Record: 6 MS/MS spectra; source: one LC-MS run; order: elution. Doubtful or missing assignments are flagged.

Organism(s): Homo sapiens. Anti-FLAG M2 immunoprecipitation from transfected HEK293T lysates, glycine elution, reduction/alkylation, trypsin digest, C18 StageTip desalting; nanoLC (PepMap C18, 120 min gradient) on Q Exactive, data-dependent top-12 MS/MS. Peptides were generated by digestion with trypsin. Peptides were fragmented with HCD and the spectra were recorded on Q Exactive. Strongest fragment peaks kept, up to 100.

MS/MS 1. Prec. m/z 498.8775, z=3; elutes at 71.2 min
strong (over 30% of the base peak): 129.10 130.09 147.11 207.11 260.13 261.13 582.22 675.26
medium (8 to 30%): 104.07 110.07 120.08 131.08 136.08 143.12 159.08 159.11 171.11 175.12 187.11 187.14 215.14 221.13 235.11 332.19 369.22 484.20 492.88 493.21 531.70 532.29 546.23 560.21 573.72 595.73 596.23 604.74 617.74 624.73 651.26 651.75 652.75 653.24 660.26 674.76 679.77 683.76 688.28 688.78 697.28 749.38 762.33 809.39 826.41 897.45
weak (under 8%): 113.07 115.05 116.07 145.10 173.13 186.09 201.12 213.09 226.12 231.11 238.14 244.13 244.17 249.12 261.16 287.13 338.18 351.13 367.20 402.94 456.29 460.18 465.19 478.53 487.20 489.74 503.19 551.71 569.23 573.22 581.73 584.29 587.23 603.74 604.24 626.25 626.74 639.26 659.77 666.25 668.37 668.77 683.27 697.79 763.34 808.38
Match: TGQAPGFSYTDANK, carrying a calcium ion in place of two protons (+37.947 Da) at an undetermined site
Probability correct: 0.90
Fragment ions:
ion	m/z
Imm-F	120.08
y1-H2O	129.10
y1-NH3	130.09
y2++	131.08
Imm-Y	136.08
y1	147.11
b2	159.08
internal APG	226.12
y2-NH3	244.13
y2	261.16
b3	287.13
y3	332.19
y13+++	465.19
p-H2O+++	492.88
p-NH3+++	493.21
y10++	569.23
y11-NH3++	596.23
y11++	604.74
y12-H2O++	659.77
y12-NH3++	660.26
y12++	668.77
y13-H2O++	688.28
y13-NH3++	688.78

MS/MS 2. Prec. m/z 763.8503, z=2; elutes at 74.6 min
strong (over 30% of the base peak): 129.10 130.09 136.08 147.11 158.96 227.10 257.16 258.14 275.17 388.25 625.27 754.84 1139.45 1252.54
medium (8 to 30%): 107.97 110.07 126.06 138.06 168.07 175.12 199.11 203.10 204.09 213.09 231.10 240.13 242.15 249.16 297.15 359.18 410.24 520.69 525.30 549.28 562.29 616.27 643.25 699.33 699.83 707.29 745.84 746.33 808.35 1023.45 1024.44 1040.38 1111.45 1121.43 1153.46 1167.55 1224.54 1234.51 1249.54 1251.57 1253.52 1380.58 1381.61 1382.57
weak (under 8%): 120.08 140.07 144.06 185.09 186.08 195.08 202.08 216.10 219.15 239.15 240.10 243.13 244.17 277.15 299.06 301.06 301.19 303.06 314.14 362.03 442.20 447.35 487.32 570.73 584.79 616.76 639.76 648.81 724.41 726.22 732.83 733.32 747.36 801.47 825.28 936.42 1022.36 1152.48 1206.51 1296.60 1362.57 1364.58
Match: ETENDDVTNVIQK plus a sodium ion in place of a proton (+21.982 Da), site not determined
Probability correct: 0.90
Fragment ions:
ion	m/z
y1-H2O	129.10
y1-NH3	130.09
y1	147.11
a2	203.10
b2-H2O	213.09
b2	231.10
y2-H2O	257.16
y2-NH3	258.14
y2	275.17
y3	388.25
y4	487.32
y11++	648.81
y12++	699.33
y12++ 13C	699.83
b6	726.22
p-H2O++	754.84
y7	801.47
b7	825.28
b9-H2O	1022.36
b9	1040.38
a10	1111.45
b10-H2O	1121.43
b10	1139.45
y10	1167.55
a11	1224.54
b11-H2O	1234.51
b11	1252.54
y11	1296.60
b12-H2O	1362.57
b12	1380.58

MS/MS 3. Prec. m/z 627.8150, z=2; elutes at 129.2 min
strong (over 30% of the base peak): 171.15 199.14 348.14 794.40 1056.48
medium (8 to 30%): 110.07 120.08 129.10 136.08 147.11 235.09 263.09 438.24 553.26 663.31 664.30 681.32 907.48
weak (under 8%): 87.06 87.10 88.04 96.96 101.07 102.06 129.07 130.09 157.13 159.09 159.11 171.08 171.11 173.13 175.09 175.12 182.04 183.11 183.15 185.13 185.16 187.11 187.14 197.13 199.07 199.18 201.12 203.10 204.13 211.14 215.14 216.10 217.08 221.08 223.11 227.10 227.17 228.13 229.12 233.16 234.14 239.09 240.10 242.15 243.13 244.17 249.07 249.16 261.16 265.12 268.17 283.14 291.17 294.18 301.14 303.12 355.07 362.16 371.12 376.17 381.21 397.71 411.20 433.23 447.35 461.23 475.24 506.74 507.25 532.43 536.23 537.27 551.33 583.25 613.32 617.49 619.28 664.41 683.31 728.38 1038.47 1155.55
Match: VVC(mmts)LIQN(deam)GSFK
Probability correct: 0.99
Fragment ions:
ion	m/z
Imm-Q	101.07
Imm-F	120.08
y1-H2O	129.10
y1-NH3	130.09
y1	147.11
a2	171.15
b2	199.14
internal LI-CO	199.18
internal VC(mmts)-CO	221.08
internal LI	227.17
internal C(mmts)L-CO	235.09
internal IQ	242.15
internal VC(mmts)	249.07
internal C(mmts)L	263.09
y2	294.18
b3	348.14
internal VC(mmts)L	362.16
internal C(mmts)LI	376.17
y3	381.21
y7++	397.71
a4	433.23
y4	438.24
b4	461.23
internal VC(mmts)LI	475.24
y5-NH3	536.23
y5	553.26
y6-H2O	663.31
y6-NH3	664.30
y6	681.32
y7	794.40
y8	907.48
y9-H2O	1038.47
y9	1056.48
y10	1155.55

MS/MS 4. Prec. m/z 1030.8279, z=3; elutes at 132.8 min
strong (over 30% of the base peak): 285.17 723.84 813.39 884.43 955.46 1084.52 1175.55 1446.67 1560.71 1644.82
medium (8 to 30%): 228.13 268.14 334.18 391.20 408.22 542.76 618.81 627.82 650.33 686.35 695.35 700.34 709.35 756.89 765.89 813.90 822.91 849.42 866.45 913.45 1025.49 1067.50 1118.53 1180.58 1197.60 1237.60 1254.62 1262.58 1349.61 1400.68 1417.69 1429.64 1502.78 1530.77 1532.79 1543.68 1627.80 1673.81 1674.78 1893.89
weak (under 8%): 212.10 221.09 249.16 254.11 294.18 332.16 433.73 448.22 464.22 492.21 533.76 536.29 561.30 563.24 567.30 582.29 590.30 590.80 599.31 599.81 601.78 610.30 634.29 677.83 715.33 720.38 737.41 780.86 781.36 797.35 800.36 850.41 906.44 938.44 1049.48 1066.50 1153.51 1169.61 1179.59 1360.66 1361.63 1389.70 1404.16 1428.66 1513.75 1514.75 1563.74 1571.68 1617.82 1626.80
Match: unassigned

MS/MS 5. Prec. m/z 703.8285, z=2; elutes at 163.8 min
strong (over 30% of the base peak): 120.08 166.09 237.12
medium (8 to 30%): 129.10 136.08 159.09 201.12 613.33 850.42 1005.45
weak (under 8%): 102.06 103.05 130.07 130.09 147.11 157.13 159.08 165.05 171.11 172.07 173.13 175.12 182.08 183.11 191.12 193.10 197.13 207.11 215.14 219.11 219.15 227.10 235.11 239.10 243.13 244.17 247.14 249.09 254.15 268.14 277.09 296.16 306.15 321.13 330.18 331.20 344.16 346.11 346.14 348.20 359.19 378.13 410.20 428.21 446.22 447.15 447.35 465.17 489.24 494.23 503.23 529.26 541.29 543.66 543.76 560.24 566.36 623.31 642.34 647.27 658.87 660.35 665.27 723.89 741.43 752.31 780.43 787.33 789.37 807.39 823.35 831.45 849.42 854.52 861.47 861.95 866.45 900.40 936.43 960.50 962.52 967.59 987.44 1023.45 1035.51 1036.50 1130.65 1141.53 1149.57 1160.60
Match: LSASSLTM(ox)ESFAF
Probability correct: 0.99
Fragment ions:
ion	m/z
Imm-E	102.06
Imm-F	120.08
y1	166.09
a2	173.13
b2-H2O	183.11
internal LT-H2O	197.13
b2	201.12
internal SF-CO	207.11
internal LT	215.14
y2-H2O	219.11
internal SF	235.11
y2	237.12
a3	244.17
internal TM(ox)	249.09
b3-H2O	254.15
internal M(ox)E	277.09
internal SFA	306.15
a4	331.20
b4	359.19
internal TM(ox)E	378.13
b5-H2O	428.21
b5	446.22
b6-H2O	541.29
b7-H2O	642.34
b7	660.35
b8-H2O	789.37
b8	807.39
b9	936.43
b10-H2O	1005.45
b10	1023.45

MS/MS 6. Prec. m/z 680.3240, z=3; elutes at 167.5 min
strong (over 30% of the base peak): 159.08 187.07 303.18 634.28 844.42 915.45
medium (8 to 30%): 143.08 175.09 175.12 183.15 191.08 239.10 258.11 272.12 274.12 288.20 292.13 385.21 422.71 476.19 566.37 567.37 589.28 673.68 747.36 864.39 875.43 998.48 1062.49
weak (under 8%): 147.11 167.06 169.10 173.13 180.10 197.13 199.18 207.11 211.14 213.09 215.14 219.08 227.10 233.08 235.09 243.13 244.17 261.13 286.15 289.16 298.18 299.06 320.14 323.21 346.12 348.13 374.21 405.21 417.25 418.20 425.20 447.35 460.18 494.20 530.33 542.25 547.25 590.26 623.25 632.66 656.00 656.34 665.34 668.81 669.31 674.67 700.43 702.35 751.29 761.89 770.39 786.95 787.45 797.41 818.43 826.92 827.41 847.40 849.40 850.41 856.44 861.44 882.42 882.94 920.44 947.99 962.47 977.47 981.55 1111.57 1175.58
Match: DAAW(ox)YQLLM(ox)APLSEDQR
Probability correct: 0.90
Fragment ions:
ion	m/z
internal AA	143.08
a2	159.08
internal AP	169.10
y1	175.12
internal PL-CO	183.15
b2	187.07
internal M(ox)A-CO	191.08
internal PL	211.14
internal M(ox)A	219.08
b3	258.11
internal LM(ox)	261.13
internal AW(ox)	274.12
y2-NH3	286.15
internal YQ	292.13
internal PLS	298.18
y2	303.18
internal LLM(ox)	374.21
internal YQL	405.21
y3	418.20
y7++	422.71
b4	460.18
internal W(ox)YQ	494.20
internal PLSED	542.25
y4	547.25
b5	623.25
y5	634.28
y6	747.36
y7	844.42
b7	864.39
y14-H2O++	882.42
y8	915.45
y16++	962.47
b8	977.47
y9	1062.49
y10-CH4SO	1111.57
y10	1175.58